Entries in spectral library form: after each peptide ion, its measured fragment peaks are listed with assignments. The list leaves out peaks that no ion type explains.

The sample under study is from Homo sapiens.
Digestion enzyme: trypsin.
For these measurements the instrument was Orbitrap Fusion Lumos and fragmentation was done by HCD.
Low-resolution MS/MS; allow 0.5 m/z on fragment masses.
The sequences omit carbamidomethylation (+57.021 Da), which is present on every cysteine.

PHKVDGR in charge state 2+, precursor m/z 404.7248
207.12, 13% a2; 232.10, 55% y2; 235.05, 62% b2; 287.73, 11% y5^2; 347.11, 12% y3; 356.13, 100% y6^2; 363.11, 11% b3; 395.74, 10% precursor-H2O^2;
446.20, 39% y4; 574.29, 82% y5; 711.45, 28% y6
Certainty: secure, 98%